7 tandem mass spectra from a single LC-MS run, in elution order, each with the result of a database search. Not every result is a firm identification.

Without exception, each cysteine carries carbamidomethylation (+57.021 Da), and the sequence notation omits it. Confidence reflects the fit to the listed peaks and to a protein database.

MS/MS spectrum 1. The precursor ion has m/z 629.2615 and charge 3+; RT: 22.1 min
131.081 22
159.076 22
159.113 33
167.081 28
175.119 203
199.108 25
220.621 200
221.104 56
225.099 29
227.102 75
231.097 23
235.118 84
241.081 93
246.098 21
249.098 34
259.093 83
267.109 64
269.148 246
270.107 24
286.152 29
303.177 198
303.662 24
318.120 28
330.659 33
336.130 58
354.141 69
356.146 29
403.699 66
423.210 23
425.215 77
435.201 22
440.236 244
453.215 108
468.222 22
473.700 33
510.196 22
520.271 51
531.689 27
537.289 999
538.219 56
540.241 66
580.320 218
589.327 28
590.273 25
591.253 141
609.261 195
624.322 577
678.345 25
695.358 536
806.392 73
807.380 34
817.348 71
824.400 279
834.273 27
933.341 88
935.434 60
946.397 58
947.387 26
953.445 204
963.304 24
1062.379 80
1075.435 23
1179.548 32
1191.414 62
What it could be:
* VSEHSS[+79.9663]PEEEASPHQR (fairly confident, 95%)
Modifications: phosphorylation on S6 | Monoisotopic mass: 1884.7639 Da | Error: -0.7 ppm | Share of listed intensity explained: 82% | Source protein: Protein phosphatase 1 regulatory subunit 1B (Ppp1r1b, Q60829)
Peaks accounted for:
| m/z | ion |
|---|---|
| 131.081 | int AS-CO |
| 159.076 | int AS |
| 159.113 | a2+ |
| 175.119 | y1+ |
| 199.108 | int PE-CO |
| 220.621 | y3++ |
| 225.099 | int HS |
| 227.102 | int PE |
| 231.097 | int EE-CO |
| 235.118 | int PH |
| 241.081 | int EE-H2O |
| 249.098 | int EH-H2O |
| 259.093 | int EE |
| 267.109 | int EH |
| 269.148 | y4++ |
| 286.152 | y2-NH3+ |
| 303.177 | y2+ |
| 303.662 | y5-H2O++ |
| 336.130 | int SEH-H2O |
| 354.141 | int SEH |
| 356.146 | int PEE |
| 403.699 | y7-H2O++ |
| 423.210 | y3-NH3+ |
| 435.201 | b4-H2O+ |
| 440.236 | y3+ |
| 468.222 | y8-H2O++ |
| 531.689 | b9++ |
| 537.289 | y4+ |
| 540.241 | b5+ |
| 590.273 | y10++ |
| 609.261 | b6-H3PO4+ |
| 624.322 | y5+ |
| 695.358 | y6+ |
| 806.392 | y7-H2O+ |
| 807.380 | y7-NH3+ |
| 824.400 | y7+ |
| 933.341 | b8+ |
| 935.434 | y8-H2O+ |
| 953.445 | y8+ |
| 1062.379 | b9+ |
| 1179.548 | y10+ |
| 1191.414 | b10+ |

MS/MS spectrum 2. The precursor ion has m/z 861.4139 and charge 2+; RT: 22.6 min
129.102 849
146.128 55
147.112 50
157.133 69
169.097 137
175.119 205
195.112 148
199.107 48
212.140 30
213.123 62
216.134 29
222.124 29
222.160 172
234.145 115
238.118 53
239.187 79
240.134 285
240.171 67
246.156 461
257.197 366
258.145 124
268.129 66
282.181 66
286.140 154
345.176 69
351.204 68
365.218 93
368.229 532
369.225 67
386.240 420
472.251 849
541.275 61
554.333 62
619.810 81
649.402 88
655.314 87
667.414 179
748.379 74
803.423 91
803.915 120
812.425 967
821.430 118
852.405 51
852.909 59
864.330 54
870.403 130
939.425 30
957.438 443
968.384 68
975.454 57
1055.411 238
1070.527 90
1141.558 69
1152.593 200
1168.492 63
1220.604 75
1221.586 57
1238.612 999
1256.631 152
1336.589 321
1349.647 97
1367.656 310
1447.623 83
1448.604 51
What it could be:
* KKEPAISSQNS[+79.9663]PEAR (confident, 99%)
Modifications: phosphorylation on S11 | Monoisotopic mass: 1720.8145 Da | Error: -0.7 ppm | Share of listed intensity explained: 74% | Source protein: Transcription elongation factor A protein 1 (Tcea1, P10711)
Peaks accounted for:
| m/z | ion |
|---|---|
| 169.097 | int PA |
| 175.119 | y1+ |
| 239.187 | b2-H2O+ |
| 240.134 | int KE-H2O |
| 240.171 | b2-NH3+ |
| 246.156 | y2+ |
| 257.197 | b2+ |
| 258.145 | int KE |
| 282.181 | int PAI |
| 368.229 | b3-H2O+ |
| 386.240 | b3+ |
| 472.251 | y4+ |
| 541.275 | y5-H3PO4+ |
| 554.333 | b5+ |
| 619.810 | y12-H3PO4++ |
| 649.402 | b6-H2O+ |
| 655.314 | y6-H3PO4+ |
| 667.414 | b6+ |
| 748.379 | y14-H3PO4++ |
| 812.425 | prec-H3PO4++ |
| 852.405 | prec-H2O++ |
| 852.909 | prec-NH3++ |
| 864.330 | y7-NH3+ |
| 870.403 | y8-H3PO4+ |
| 957.438 | y9-H3PO4+ |
| 968.384 | y8+ |
| 1055.411 | y9+ |
| 1070.527 | y10-H3PO4+ |
| 1141.558 | y11-H3PO4+ |
| 1152.593 | b11-H3PO4+ |
| 1168.492 | y10+ |
| 1238.612 | y12-H3PO4+ |
| 1336.589 | y12+ |
| 1367.656 | y13-H3PO4+ |
| 1447.623 | y13-H2O+ |
| 1448.604 | y13-NH3+ |

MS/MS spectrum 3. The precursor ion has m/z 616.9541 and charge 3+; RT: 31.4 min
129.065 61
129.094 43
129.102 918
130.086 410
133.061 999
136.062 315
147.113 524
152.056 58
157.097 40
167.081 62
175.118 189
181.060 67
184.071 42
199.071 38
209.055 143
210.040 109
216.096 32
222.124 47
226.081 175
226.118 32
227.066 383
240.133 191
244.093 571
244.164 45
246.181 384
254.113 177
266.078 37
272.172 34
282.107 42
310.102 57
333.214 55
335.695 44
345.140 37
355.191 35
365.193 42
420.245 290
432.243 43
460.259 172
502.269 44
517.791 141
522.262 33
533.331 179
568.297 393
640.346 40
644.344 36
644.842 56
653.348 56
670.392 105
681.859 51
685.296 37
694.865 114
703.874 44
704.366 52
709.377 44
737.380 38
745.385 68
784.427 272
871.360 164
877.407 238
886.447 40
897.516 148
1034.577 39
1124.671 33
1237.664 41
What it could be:
* DQTTS[+79.9663]TTHINHISSVK (leaning, 80%)
* DQTTST[+79.9663]THINHISSVK (doubtful, 10%)
Same sequence; the site is what is uncertain.
Source protein: Protein FAM171B (Fam171b, Q14CH0)
Peaks accounted for (first sequence):
| m/z | ion |
|---|---|
| 129.102 | y1-H2O+ |
| 130.086 | y1-NH3+ |
| 147.113 | y1+ |
| 216.096 | a2+ |
| 226.081 | b2-H2O+ |
| 227.066 | b2-NH3+ |
| 244.093 | b2+ |
| 246.181 | y2+ |
| 333.214 | y3+ |
| 335.695 | y6++ |
| 345.140 | b3+ |
| 365.193 | int HIN |
| 420.245 | y4+ |
| 517.791 | y9++ |
| 533.331 | y5+ |
| 653.348 | y12-H3PO4++ |
| 670.392 | y6+ |
| 703.874 | y13-H3PO4++ |
| 784.427 | y7+ |
| 897.516 | y8+ |
| 1034.577 | y9+ |

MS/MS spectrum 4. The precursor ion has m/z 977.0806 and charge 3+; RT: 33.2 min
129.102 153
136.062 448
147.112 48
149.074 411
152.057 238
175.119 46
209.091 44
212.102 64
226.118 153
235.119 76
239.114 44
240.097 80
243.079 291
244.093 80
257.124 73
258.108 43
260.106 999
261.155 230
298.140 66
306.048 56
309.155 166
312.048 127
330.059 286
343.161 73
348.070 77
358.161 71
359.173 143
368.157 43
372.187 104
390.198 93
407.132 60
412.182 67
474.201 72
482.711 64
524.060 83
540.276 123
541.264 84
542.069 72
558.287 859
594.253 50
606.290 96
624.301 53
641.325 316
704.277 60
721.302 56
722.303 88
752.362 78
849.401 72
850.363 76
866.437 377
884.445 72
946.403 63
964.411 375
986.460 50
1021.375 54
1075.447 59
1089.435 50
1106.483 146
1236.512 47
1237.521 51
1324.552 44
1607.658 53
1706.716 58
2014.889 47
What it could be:
* MQVDQEEPHTEEQQQQPQT[+79.9663]PAENK (fairly confident, 90%)
Modifications: phosphorylation on T19 | Monoisotopic mass: 2928.2233 Da | Error: -1.1 ppm | Share of listed intensity explained: 62% | Source protein: Heat shock 70 kDa protein 4 (Hspa4, Q61316)
Peaks accounted for:
| m/z | ion |
|---|---|
| 129.102 | y1-H2O+ |
| 147.112 | y1+ |
| 226.118 | int QP |
| 235.119 | int PH |
| 239.114 | int HT |
| 240.097 | int QE-H2O |
| 243.079 | b2-NH3+ |
| 244.093 | int DQ |
| 257.124 | int QQ |
| 258.108 | int QE |
| 260.106 | b2+ |
| 261.155 | y2+ |
| 298.140 | int PAE |
| 343.161 | int QVD |
| 359.173 | b3+ |
| 368.157 | int HTE |
| 372.187 | y3-H2O+ |
| 390.198 | y3+ |
| 407.132 | int PQT[+79.9663] |
| 412.182 | int PAEN |
| 474.201 | b4+ |
| 482.711 | y8++ |
| 540.276 | y5-H2O+ |
| 541.264 | y5-NH3+ |
| 558.287 | y5+ |
| 594.253 | int PHTEE |
| 641.325 | y6-H3PO4+ |
| 866.437 | y8-H3PO4+ |
| 946.403 | y8-H2O+ |
| 964.411 | y8+ |
| 986.460 | y17-H3PO4++ |
| 1075.447 | y9-NH3+ |
| 1324.552 | b11+ |

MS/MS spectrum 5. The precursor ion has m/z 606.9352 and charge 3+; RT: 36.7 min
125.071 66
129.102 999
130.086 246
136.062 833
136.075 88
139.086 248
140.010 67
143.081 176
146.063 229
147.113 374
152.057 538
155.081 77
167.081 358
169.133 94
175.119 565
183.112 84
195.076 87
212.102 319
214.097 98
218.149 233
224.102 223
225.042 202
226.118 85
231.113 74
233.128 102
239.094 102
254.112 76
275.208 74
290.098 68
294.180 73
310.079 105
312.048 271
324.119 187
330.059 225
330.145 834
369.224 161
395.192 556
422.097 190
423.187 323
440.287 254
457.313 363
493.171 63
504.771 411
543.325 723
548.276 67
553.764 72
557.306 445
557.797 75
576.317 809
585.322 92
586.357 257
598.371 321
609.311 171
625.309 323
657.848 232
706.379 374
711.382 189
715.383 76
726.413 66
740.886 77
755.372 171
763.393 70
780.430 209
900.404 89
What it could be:
* AAS[+79.9663]PYSQRPAS[+79.9663]PTAVR (fairly confident, 90%)
Modifications: phosphorylation on S3 and phosphorylation on S11 | Monoisotopic mass: 1817.7863 Da | Error: -1.4 ppm | Share of listed intensity explained: 26% | Source protein: Plakophilin-4 (Pkp4, Q68FH0)
Peaks accounted for:
| m/z | ion |
|---|---|
| 125.071 | b2-H2O+ |
| 136.075 | immonium Y |
| 143.081 | b2+ |
| 175.119 | y1+ |
| 212.102 | b3-H3PO4+ |
| 310.079 | b3+ |
| 543.325 | y5+ |
| 576.317 | y11-H3PO4++ |
| 625.309 | y11++ |
| 657.848 | y12-H3PO4++ |
| 706.379 | y13-H3PO4++ |
| 755.372 | y13++ |
| 780.430 | y8-H3PO4+ |

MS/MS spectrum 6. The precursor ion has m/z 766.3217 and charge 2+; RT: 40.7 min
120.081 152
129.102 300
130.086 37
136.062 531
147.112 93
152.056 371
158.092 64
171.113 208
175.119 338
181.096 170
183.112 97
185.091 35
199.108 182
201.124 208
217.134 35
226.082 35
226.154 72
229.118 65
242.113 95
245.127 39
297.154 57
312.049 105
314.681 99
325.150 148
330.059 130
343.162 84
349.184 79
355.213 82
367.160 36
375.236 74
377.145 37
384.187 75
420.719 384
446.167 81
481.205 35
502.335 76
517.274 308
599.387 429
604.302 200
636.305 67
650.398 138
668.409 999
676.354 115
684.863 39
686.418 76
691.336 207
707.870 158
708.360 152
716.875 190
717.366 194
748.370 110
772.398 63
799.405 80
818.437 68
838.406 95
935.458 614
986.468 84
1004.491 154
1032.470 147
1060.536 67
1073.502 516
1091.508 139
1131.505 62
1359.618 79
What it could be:
* SGPTSS[+79.9663]PFSSPASSR (fairly confident, 95%)
Modifications: phosphorylation on S6 | Monoisotopic mass: 1530.6352 Da | Error: -4.1 ppm | Share of listed intensity explained: 26%
Peaks accounted for:
| m/z | ion |
|---|---|
| 120.081 | immonium F |
| 158.092 | y1-NH3+ |
| 175.119 | y1+ |
| 242.113 | b3+ |
| 245.127 | y2-NH3+ |
| 325.150 | b4-H2O+ |
| 343.162 | b4+ |
| 349.184 | y3+ |
| 517.274 | y5+ |
| 604.302 | y6+ |
| 691.336 | y7+ |
| 838.406 | y8+ |
| 935.458 | y9+ |
| 1004.491 | y10-H3PO4+ |
| 1091.508 | y11-H3PO4+ |

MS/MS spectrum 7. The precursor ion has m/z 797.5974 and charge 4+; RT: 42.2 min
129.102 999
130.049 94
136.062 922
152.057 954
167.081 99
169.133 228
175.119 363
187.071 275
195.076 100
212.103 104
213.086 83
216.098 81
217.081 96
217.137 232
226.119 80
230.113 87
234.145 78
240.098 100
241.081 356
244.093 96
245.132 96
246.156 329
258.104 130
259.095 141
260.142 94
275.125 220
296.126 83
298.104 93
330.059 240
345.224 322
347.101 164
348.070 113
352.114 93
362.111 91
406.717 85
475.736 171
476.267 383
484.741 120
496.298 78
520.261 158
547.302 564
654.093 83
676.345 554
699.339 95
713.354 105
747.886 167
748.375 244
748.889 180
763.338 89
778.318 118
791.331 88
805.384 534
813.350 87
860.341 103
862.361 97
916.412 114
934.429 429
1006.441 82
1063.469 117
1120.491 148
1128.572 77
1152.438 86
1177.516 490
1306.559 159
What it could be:
* LMKPPS[+79.9663]PEHQSPDTQQEGGEEEEAMVAR (tentative, 60%)
* LMKPPSPEHQS[+79.9663]PDTQQEGGEEEEAMVAR (doubtful, 35%)
Same sequence; the site is what is uncertain.
Source protein: ATPase MORC2A (Morc2a, Q69ZX6)
Peaks accounted for (first sequence):
| m/z | ion |
|---|---|
| 175.119 | y1+ |
| 217.137 | a2+ |
| 244.093 | int EGG |
| 245.132 | b2+ |
| 246.156 | y2+ |
| 345.224 | y3+ |
| 362.111 | int PPS[+79.9663] |
| 476.267 | y4+ |
| 547.302 | y5+ |
| 676.345 | y6+ |
| 805.384 | y7+ |
| 813.350 | b14++ |
| 916.412 | y8-H2O+ |
| 934.429 | y8+ |
| 1063.469 | y9+ |
| 1120.491 | y10+ |
| 1177.516 | y11+ |
| 1306.559 | y12+ |

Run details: The sample was taken from Mus musculus. Sample conditions: extract: phosphopeptides (titanium dioxide enrichment). The proteins had been digested by trypsin. Note that the instrument was Q Exactive.